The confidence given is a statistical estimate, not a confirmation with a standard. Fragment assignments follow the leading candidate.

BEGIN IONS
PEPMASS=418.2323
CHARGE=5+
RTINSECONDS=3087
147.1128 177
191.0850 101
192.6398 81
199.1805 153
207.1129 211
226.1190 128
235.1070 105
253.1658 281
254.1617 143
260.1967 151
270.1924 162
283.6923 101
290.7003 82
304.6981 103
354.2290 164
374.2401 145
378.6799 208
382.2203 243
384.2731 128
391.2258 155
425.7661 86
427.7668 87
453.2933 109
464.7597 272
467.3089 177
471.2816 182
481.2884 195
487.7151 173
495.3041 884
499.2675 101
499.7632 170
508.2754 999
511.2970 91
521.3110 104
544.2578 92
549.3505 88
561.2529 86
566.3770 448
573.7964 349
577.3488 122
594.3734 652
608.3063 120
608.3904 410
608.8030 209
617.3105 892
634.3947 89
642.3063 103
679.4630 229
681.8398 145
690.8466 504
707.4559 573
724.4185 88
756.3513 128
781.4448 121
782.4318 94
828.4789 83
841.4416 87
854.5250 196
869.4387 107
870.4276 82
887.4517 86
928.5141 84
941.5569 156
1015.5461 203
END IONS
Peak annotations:
508.2754,y8 2+
617.3105,y10 2+
495.3041,int LRPQ
707.4559,b6
690.8466,y11 2+
608.3904,b5
573.7964,y9 2+
464.7597,y7 2+
382.2203,int RPQ
679.4630,a6
207.1129,int FS-CO
608.8030,y10-NH3 2+
1015.5461,y8
854.5250,b7
481.2884,int RPQV
471.2816,b8 2+
147.1128,y1
499.7632,y8-NH3 2+
354.2290,b6 2+
270.1924,int LR
941.5569,b8
391.2258,y6 2+
199.1805,a2
260.1967,y2
374.2401,y3
681.8398,y11-H2O 2+
254.1617,int RP
226.1190,int PQ
781.4448,y6
608.3063,y10-H2O 2+
235.1070,int FS
304.6981,b5 2+
499.2675,y8-H2O 2+
511.2970,y4
427.7668,b7 2+
928.5141,y7
Rank 1: ILRPQVFSMSFNRHNLK
Chance of being right: 98%
Modifications: none; Calculated monoisotopic mass: 2086.1258 Da; Intensity explained: 69%; Observed mass: 2086.125 Da

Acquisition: Sampled organism(s): Homo sapiens. Recorded for this sample: strain: U2OS; treatment: hydroxyurea; time: 24 h; extract: His10-SUMO-2 conjugate purification (denaturing). The protein sample was treated with trypsin for digestion. Method used for fragmentation: HCD.